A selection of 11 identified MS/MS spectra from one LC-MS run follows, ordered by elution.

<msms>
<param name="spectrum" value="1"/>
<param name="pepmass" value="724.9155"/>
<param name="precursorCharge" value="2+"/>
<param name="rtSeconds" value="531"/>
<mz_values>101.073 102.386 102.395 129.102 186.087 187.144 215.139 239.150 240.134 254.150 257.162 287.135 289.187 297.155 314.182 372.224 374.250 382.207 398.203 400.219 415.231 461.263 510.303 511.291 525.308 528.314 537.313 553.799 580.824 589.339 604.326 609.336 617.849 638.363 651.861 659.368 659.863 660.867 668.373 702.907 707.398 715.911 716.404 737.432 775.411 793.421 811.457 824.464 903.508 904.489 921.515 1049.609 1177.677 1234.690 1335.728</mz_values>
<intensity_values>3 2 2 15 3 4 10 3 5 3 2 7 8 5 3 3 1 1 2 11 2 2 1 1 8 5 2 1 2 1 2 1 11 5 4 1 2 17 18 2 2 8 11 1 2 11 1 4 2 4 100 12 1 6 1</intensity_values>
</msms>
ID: ITGQKPSVTYARK (very strong, 99%)
Elemental formula: C64H109N19O19
Observed mass: 1447.816 Da
Residues whose order the peaks leave open: A11-R12
Fragment annotation:
921.515	y8
668.373	y12 2+
129.102	y1-H2O
1049.609	y9
400.219	b4
716.404	prec-NH3 2+
617.849	y11 2+
215.139	b2
715.911	prec-H2O 2+
525.308	y9 2+
287.135	TGQ internal
1234.690	y11
528.314	b5
638.363	y5
187.144	a2
824.464	y7
904.489	y8-NH3
651.861	b12 2+
314.182	GQK internal
186.087	GQ internal
372.224	a4
254.150	b3-H2O
415.231	TGQK internal
659.863	y12-NH3 2+
461.263	y8 2+
903.508	y8-H2O
537.313	y4
257.162	QK internal
580.824	y10-NH3 2+
510.303	b5-H2O
737.432	y6
609.336	y11-NH3 2+
659.368	y12-H2O 2+
382.207	b4-H2O
511.291	b5-NH3
374.250	y3
589.339	y10 2+
1177.677	y10
1335.728	y12

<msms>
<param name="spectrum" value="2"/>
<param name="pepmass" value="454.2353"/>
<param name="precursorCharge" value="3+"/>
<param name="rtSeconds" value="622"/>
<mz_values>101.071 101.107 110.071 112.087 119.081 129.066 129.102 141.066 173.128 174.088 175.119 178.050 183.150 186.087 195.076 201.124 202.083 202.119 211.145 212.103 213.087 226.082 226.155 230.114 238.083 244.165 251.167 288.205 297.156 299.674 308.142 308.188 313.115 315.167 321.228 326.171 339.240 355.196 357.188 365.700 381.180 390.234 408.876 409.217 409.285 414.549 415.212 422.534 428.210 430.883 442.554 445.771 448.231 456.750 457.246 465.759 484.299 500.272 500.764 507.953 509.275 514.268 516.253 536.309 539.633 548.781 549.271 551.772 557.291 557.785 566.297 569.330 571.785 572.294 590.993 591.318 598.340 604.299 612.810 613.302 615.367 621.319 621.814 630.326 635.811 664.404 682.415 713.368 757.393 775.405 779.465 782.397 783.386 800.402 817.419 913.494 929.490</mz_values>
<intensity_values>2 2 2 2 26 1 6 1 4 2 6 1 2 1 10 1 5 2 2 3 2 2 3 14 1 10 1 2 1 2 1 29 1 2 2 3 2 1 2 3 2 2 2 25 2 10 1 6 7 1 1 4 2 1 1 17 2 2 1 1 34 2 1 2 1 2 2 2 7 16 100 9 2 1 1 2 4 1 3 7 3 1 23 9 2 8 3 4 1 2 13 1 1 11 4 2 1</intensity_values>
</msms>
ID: TQNSLSDNGRLR (very strong, 99%)
Elemental formula: C53H93N21O21
Observed mass: 1359.684 Da
Residues whose order the peaks leave open: G9-R10
Fragment annotation:
566.297	y10 2+
509.275	y9 2+
308.188	y5 2+
409.217	y7 2+
621.814	y11-NH3 2+
465.759	y8 2+
557.785	y10-NH3 2+
230.114	b2
800.402	y7-NH3
630.326	y11 2+
557.291	y10-H2O 2+
175.119	y1
202.083	NS internal
173.128	SL-CO internal
817.419	y7
713.368	y6-NH3
598.340	y5-NH3
212.103	b2-H2O
365.700	y6 2+
615.367	y5
174.088	NS-CO internal
101.071	imm Q
315.167	NSL internal
299.674	y5-NH3 2+
500.272	y9-H2O 2+
112.087	imm R-NH3
202.119	a2
213.087	b2-NH3
357.188	y6-NH3 2+
288.205	y2
484.299	y4-NH3
448.231	prec-H2O 3+
201.124	SL internal
297.156	NSL-H2O internal
500.764	y9-NH3 2+
621.319	y11-H2O 2+
457.246	y8-NH3 2+
251.167	y4 2+
456.750	y8-H2O 2+
Looks chimeric with: KPLPVEPK (2+), giving b2 226.155, y2 244.165, b3 339.240, y5 569.330, b6 664.404, y6 682.415, y7 779.465

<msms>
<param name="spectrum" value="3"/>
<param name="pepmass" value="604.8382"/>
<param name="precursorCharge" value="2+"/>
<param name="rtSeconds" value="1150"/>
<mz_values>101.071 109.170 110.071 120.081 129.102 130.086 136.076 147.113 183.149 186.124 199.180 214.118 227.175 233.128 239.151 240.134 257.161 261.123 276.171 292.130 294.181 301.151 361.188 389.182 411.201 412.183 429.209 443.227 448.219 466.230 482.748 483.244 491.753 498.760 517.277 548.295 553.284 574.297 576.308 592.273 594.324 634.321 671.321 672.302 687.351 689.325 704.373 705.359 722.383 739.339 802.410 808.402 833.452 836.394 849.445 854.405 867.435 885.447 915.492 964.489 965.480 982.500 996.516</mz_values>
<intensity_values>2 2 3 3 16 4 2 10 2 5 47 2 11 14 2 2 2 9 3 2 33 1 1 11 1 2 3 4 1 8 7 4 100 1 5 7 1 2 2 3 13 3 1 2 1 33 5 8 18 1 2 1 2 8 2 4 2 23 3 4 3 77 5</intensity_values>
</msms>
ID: LLPYQKGDFK (very strong, 99%)
Elemental formula: C58H89N13O15
Observed mass: 1207.662 Da
Residues whose order the peaks leave open: G7-D8
Fragment annotation:
491.753	y8 2+
982.500	y8
199.180	a2
689.325	PYQKGD internal
294.181	y2
885.447	y7
722.383	y6
129.102	y1-H2O
233.128	PY-CO internal
594.324	y5
227.175	b2
389.182	PYQ internal
147.113	y1
261.123	PY internal
705.359	y6-NH3
466.230	y4
482.748	y8-H2O 2+
548.295	y9 2+
186.124	KG internal
517.277	PYQK internal
704.373	y6-H2O
443.227	y7 2+
483.244	y8-NH3 2+
964.489	y8-H2O
130.086	y1-NH3
915.492	b8
120.081	imm F
429.209	QKGD internal
965.480	y8-NH3
276.171	y2-H2O
136.076	imm Y
257.161	QK internal
574.297	PYQKG internal
867.435	y7-H2O
292.130	YQ internal
101.071	imm Q
301.151	KGD internal
448.219	y4-H2O

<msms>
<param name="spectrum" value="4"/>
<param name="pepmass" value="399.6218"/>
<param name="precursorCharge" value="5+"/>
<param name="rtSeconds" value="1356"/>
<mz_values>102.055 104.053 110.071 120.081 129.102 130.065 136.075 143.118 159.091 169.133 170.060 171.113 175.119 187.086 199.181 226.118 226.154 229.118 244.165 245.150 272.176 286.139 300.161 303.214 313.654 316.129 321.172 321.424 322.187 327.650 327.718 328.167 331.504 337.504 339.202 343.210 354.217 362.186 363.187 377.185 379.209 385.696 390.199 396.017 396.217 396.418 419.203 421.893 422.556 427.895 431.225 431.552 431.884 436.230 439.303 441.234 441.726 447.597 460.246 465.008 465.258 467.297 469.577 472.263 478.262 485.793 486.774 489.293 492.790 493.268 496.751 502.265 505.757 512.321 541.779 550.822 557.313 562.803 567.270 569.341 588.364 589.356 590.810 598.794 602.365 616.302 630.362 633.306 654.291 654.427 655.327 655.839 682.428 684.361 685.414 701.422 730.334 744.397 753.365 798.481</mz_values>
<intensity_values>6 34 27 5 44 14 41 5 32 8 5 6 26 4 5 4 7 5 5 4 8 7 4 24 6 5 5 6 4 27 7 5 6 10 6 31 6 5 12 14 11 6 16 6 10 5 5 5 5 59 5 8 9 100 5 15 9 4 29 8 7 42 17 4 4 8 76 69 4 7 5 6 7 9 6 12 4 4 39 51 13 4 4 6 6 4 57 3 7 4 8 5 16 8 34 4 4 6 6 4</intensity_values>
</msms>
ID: HGSRSEVKEWLPVWKR (very strong, 99%)
Elemental formula: C91H140N28O23
Observed mass: 1993.073 Da
Residues whose order the peaks leave open: H1-E6
Fragment annotation:
489.293	y3
685.414	y5
159.091	imm W
343.210	y5 2+
327.650	b6 2+
110.071	imm H
175.119	y1
303.214	y2
469.577	b12 3+
441.234	b8 2+
377.185	b7 2+
588.364	y4
337.504	b9 3+
396.217	prec-NH3 5+
505.757	b9 2+
654.291	b6
598.794	b10 2+
753.365	b7
102.055	imm E
396.017	prec-H2O 5+
744.397	b13-H2O 2+
396.418	prec-NH3 5+ M+1
496.751	b9-H2O 2+
245.150	y3 2+
557.313	y8 2+
472.263	y3-NH3
492.790	y7 2+
447.597	y10 3+
Looks chimeric with: KPGAIYMGGFR (3+), giving b2 226.154, y2 322.187, y3 379.209, y4 436.230, b5 467.297, y5 567.270, b6 630.362, y6 730.334

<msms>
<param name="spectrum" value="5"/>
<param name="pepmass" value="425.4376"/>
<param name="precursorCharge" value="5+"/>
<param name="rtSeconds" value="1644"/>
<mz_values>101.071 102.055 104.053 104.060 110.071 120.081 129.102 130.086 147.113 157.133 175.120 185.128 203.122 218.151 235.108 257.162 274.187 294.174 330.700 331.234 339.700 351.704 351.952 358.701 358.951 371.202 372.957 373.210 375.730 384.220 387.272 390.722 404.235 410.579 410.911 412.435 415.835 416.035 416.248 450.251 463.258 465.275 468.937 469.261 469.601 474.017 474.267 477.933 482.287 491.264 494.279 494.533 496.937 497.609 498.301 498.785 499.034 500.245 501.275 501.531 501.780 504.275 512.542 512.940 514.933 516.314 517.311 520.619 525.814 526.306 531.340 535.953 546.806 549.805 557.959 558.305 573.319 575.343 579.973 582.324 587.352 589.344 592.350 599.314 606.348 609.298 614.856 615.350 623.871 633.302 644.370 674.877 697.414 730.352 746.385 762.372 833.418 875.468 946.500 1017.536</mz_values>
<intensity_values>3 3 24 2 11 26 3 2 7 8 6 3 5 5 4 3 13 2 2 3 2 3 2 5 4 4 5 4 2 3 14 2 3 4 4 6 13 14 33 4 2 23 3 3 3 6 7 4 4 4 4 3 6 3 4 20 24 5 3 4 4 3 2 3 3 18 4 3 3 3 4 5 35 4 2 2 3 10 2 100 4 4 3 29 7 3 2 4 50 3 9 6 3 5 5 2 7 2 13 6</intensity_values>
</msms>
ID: MVRDLDFPVRIHGAEIVR (very strong, 99%)
Elemental formula: C94H155N29O25S
Observed mass: 2122.152 Da
Residues whose order the peaks leave open: M1-D6, R10-H12
Fragment annotation:
623.871	y11 2+
416.248	y11 3+
120.081	imm F
104.053	imm M
465.275	y12 3+
516.314	y4
387.272	y3
274.187	y2
110.071	imm H
575.343	y10 2+
644.370	y6
175.120	y1
500.245	RDLD internal
730.352	b6
203.122	a2
587.352	y5
498.301	y4-H2O
371.202	VRD internal
615.350	y11-NH3 2+
512.940	b13 3+
697.414	y12 2+
525.814	y9 2+
102.055	imm E
257.162	y2-NH3
614.856	y11-H2O 2+
294.174	y5 2+

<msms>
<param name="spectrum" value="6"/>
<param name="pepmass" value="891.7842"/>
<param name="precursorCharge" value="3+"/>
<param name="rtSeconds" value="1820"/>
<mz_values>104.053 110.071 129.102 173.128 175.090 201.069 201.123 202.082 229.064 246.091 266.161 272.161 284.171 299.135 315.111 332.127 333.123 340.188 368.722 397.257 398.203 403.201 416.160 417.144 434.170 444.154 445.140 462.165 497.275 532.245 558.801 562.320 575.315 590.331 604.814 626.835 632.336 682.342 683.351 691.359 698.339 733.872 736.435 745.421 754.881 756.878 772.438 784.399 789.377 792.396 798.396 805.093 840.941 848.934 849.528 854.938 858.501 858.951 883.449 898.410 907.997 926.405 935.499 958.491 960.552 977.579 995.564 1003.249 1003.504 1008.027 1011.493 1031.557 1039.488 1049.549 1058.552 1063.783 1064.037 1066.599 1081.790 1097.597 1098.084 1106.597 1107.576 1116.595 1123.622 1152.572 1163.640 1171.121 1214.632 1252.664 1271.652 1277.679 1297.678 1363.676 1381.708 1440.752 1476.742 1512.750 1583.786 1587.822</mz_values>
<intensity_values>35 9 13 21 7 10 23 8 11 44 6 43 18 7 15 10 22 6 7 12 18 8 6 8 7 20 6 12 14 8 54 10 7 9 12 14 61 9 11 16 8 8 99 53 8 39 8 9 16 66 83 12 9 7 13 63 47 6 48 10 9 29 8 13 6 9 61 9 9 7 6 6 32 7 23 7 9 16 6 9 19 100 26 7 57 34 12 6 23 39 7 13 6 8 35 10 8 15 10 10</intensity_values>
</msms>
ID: MNSEPSNVVKFYNGEQIPLELHK (very strong, 99%)
Elemental formula: C119H185N31O37S
Observed mass: 2672.331 Da
Residues whose order the peaks leave open: P5-V8, V9-K10, G14-E15, P18-E20, H22-K23
Fragment annotation:
1106.597	y19 2+
736.435	y6
246.091	b2
104.053	imm M
1214.632	y21 2+
333.123	b3
444.154	b4-H2O
1098.084	y19-NH3 2+
284.171	y2
398.203	PSNV internal
315.111	b3-H2O
497.275	PSNVV internal
129.102	y1-H2O
1277.679	y11
849.528	y7
462.165	b4
1163.640	y10
397.257	y3
229.064	b2-NH3
1440.752	y12
1587.822	y13
1097.597	y19-H2O 2+
977.579	y8
110.071	imm H
907.997	y15 2+
590.331	PLELH internal
299.135	PSN internal
1271.652	y22 2+
368.722	y6 2+
434.170	a4
1049.549	y18-NH3 2+
266.161	y2-H2O
445.140	b4-NH3
1171.121	y20 2+
960.552	y8-NH3
340.188	PLE internal
Looks chimeric with: SLAMEEGAHLLGRTEIG (2+), giving b2 201.123, b3 272.161, b4 403.201, b5 532.245, y5 575.315, y6 632.336, y7 745.421, y8 858.501, b9 926.405, y9 995.564, b10 1039.488, y10 1066.599, y11 1123.622, b11 1152.572, y12 1252.664, y13 1381.708, y14 1512.750, y15 1583.786

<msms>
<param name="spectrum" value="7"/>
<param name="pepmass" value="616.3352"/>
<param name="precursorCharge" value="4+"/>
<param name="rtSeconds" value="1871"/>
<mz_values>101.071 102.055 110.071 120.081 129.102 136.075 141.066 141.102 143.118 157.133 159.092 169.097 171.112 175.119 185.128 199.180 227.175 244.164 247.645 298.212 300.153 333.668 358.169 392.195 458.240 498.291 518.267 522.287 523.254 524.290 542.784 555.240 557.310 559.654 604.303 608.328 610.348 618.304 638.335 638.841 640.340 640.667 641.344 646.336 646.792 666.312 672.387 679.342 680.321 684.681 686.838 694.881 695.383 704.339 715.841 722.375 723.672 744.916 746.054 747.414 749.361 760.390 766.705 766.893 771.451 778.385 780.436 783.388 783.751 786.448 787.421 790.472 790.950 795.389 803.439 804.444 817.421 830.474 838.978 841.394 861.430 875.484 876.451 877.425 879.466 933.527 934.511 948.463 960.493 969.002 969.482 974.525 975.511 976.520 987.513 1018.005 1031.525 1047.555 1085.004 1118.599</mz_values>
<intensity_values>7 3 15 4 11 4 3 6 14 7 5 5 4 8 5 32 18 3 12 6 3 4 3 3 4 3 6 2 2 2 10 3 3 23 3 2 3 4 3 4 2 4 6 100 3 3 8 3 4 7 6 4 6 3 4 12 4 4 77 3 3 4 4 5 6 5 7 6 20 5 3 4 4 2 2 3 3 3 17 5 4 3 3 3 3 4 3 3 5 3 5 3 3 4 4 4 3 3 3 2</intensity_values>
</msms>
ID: ILAIDPAIRNTGYAVVEGDYRR (strong, 90%)
Elemental formula: C109H176N32O33
Observed mass: 2461.312 Da
Residues whose order the peaks leave open: P6-E17, G18-D19, Y20-R21
Fragment annotation:
646.336	y17 3+
746.054	y20 3+
199.180	a2
783.751	y21 3+
227.175	b2
143.118	AV-CO internal
722.375	y19 3+
247.645	y3 2+
175.119	y1
684.681	y18 3+
157.133	LA-CO internal
141.102	PA-CO internal
298.212	b3
169.097	PA internal
960.493	y17-NH3 2+
185.128	LA internal
136.075	imm Y
333.668	y5 2+
171.112	AV internal
1018.005	y18-NH3 2+
102.055	imm E
969.002	y17 2+
876.451	y15-NH3 2+
300.153	AID internal

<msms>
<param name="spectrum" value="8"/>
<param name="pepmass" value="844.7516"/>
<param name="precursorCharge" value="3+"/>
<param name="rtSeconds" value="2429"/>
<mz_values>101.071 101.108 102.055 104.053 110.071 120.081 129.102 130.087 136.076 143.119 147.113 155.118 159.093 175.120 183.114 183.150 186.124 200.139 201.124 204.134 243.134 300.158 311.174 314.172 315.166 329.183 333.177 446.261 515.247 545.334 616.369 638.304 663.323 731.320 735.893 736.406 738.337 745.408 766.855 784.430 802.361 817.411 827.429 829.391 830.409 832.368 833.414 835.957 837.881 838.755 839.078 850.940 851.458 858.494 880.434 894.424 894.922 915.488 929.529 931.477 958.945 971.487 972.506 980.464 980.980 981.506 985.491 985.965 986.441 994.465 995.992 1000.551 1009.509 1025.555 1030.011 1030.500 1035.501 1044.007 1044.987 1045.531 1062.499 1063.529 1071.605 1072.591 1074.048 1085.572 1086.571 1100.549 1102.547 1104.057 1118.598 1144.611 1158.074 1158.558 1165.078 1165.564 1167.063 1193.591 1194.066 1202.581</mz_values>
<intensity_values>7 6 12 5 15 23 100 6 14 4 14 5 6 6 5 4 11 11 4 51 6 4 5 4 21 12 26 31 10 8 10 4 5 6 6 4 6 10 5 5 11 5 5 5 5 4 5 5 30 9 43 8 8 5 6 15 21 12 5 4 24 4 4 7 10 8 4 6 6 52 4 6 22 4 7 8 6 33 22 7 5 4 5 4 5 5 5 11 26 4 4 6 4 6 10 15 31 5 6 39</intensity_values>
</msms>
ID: KAEGEGMEMVGRGEAAAIEAVLEGK (very strong, 99%)
Elemental formula: C105H178N30O38S2
Observed mass: 2531.233 Da
Residues whose order the peaks leave open: G4-E5, M9-V10, G11-R12, G13-E14
Fragment annotation:
129.102	y1-H2O
994.465	b20 2+
204.134	y2
839.078	prec-NH3 3+
1202.581	y24 2+
1044.007	b21 2+
446.261	y4
1167.063	y23 2+
837.881	b17 2+
1102.547	y22 2+
333.177	y3
958.945	b19 2+
1009.509	y20 2+
894.922	b18 2+ M+1
315.166	y3-H2O
894.424	b18 2+
147.113	y1
915.488	y18 2+
102.055	imm E
329.183	b3
186.124	y2-H2O
200.139	b2
802.361	b16 2+
1100.549	b22 2+
980.980	y19 2+
515.247	b5
745.408	y7
1165.078	b23 2+
616.369	y6
838.755	prec-H2O 3+
545.334	y5
850.940	y17 2+
985.965	b20-NH3 2+
101.108	a1
1035.501	b21-NH3 2+
735.893	y15 2+
731.320	b14 2+
243.134	IE internal
1158.558	y23-NH3 2+
130.087	y1-NH3
1194.066	y24-NH3 2+
766.855	b15 2+
1071.605	y11
104.053	imm M
1193.591	b24 2+
858.494	y8
183.114	b2-NH3
929.529	y9
311.174	b3-H2O
300.158	EAV internal
638.304	b12 2+
1158.074	y23-H2O 2+
314.172	AIE internal

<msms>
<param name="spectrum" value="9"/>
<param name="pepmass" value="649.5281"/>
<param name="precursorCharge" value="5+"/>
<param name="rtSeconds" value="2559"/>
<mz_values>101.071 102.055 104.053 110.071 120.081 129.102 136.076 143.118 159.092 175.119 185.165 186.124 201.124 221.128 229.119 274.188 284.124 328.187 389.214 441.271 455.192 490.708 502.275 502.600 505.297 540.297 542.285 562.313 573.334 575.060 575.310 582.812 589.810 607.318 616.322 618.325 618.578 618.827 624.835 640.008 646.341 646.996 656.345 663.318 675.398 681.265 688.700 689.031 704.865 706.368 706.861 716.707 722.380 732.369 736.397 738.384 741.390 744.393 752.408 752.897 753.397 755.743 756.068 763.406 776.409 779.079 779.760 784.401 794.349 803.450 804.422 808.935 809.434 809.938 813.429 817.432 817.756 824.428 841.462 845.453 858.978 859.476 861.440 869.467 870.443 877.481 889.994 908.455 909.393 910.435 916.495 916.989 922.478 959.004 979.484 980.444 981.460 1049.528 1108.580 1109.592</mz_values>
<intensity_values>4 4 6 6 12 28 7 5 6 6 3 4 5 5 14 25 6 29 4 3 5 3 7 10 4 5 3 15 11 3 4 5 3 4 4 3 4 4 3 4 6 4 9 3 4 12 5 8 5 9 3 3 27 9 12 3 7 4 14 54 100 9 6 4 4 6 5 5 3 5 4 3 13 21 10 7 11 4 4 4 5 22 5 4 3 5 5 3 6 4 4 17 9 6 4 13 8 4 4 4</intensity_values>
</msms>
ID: MPHGEELDAVTFYKTLYAKMDQLGMARK (very strong, 99%)
Elemental formula: C144H227N37O42S3
Observed mass: 3242.604 Da
Residues whose order the peaks leave open: M1-E6, T15-L16, A18-K19, M20-D21, M25-K28
Fragment annotation:
129.102	y1-H2O
722.380	y18 3+
562.313	y5
120.081	imm F
681.265	b6
813.429	y14 2+
732.369	b19 3+
706.368	y12 2+
689.031	y17 3+ M+1
817.432	y21 3+
136.076	imm Y
779.079	y20 3+
104.053	imm M
110.071	imm H
909.393	b8
959.004	y16 2+
455.192	b8 2+
688.700	y17 3+
803.450	y7
877.481	y15 2+
101.071	imm Q
505.297	y4
1049.528	y9
675.398	y6
102.055	imm E
804.422	y14-H2O 2+
616.322	y11-NH3 2+
490.708	b9 2+
794.349	b7
624.835	y11 2+

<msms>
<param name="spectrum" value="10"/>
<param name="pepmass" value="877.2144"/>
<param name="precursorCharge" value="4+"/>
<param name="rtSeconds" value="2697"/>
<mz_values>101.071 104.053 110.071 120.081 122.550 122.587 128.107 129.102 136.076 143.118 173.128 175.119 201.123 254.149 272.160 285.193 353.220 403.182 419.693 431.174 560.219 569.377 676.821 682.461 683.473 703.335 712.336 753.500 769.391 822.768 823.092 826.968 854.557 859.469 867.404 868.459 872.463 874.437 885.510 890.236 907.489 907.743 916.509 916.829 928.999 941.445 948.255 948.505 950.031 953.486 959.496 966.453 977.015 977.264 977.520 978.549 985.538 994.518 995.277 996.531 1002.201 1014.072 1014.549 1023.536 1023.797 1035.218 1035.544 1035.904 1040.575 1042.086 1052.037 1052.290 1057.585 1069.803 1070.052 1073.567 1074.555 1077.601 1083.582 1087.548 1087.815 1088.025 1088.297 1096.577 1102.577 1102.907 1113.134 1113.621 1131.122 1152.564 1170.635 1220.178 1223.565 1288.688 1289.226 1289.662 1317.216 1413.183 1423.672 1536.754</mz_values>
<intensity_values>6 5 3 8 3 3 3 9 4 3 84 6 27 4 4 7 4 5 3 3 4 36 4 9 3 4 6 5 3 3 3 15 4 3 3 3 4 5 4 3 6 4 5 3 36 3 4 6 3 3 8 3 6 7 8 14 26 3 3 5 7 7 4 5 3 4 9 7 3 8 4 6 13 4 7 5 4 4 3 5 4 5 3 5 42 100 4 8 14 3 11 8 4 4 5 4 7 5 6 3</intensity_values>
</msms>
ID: TVSDVEELGHVDAALLCTPTRSVEETALPLLAR (very strong, 99%)
Elemental formula: C151H253N41O52S
Observed mass: 3504.828 Da
Residues whose order the peaks leave open: T1-V2, E6-L8, C17-T18, P19-E25, P29-L31
Fragment annotation:
1102.907	y31 3+ M+1
173.128	a2
1102.577	y31 3+
569.377	y5
928.999	y17 2+
201.123	b2
985.538	y18 2+
826.968	y15 2+
1170.635	y22 2+
682.461	y6
1035.544	y29 3+ M+1
1042.086	y19 2+
1220.178	y23 2+
977.520	y18-NH3 2+ M+1
1002.201	y28 3+
1317.216	y25 2+
285.193	y5 2+
1423.672	b14
175.119	y1
977.015	y18-NH3 2+
712.336	b14 2+
753.500	y7
1073.567	y30 3+
403.182	b4
1087.548	b31 3+
1288.688	y24 2+
1077.601	y20 2+
1113.134	y21 2+
1035.218	y29 3+
703.335	b14-H2O 2+
854.557	y8
676.821	b13 2+
859.469	y24 3+
431.174	SDVE internal
110.071	imm H
1536.754	b15

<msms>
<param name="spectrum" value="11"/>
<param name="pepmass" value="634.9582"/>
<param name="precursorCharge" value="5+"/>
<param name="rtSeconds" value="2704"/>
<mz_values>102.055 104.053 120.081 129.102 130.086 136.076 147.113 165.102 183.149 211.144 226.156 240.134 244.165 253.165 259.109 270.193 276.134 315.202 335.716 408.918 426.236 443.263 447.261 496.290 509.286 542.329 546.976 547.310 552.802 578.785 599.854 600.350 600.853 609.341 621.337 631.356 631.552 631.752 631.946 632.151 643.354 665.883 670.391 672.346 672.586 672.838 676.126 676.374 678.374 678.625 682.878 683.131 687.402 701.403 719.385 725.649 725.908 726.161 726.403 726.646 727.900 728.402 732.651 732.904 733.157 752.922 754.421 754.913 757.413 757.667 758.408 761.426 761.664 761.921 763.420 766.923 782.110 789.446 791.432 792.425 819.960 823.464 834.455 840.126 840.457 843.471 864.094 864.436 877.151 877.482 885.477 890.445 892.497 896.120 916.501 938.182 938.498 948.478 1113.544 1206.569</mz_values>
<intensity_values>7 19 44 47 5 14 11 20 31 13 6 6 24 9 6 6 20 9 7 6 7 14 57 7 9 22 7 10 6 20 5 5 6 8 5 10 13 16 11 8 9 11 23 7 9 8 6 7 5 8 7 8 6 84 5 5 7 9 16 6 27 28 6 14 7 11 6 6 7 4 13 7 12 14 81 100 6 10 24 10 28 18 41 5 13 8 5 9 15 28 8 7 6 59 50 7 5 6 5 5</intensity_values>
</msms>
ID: IRPEFYAARLLAMLADDRLGVEKVQAPK (very strong, 99%)
Elemental formula: C143H236N40O39S
Observed mass: 3169.755 Da
Residues whose order the peaks leave open: I1-R2, P3-E4, Y6-A8, R18-G20
Fragment annotation:
766.923	b13 2+
701.403	b12 2+
763.420	y14 2+
447.261	y12 3+
916.501	b16 2+
129.102	y1-H2O
120.081	imm F
834.455	b22 3+
819.960	y15 2+
877.482	b23 3+ M+1
728.402	y13 2+ M+1
727.900	y13 2+
244.165	y2
791.432	b21 3+
670.391	y12 2+
542.329	y5
104.053	imm M
823.464	b14 2+
631.752	prec-NH3 5+ M+1
877.151	b23 3+
443.263	y4
136.076	imm Y
631.552	prec-NH3 5+
758.408	b20 3+
665.883	b11 2+
147.113	y1
547.310	y15 3+ M+1
631.356	prec-H2O 5+
643.354	b5
509.286	y14 3+
253.165	b2-NH3
315.202	y3
843.471	y23 3+
885.477	y16 2+
609.341	b10 2+
546.976	y15 3+
335.716	y6 2+
496.290	b4
426.236	y4-NH3
102.055	imm E
270.193	b2
408.918	y11 3+
892.497	y24 3+
948.478	b8
754.421	y14-H2O 2+
754.913	y14-NH3 2+
226.156	y2-H2O
240.134	b4-NH3 2+
552.802	b9 2+
719.385	y13-NH3 2+
130.086	y1-NH3

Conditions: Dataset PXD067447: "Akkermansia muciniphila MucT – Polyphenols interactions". Species of origin: Akkermansia muciniphila ATCC BAA-835. Experimental condition: strain: MucT (ATCC BAA-835); material: cells; medium: basal medium; treatment: vehicle control; time: 21 h. Enzyme: trypsin. Instrument: Orbitrap Exploris 480; fragmentation: HCD.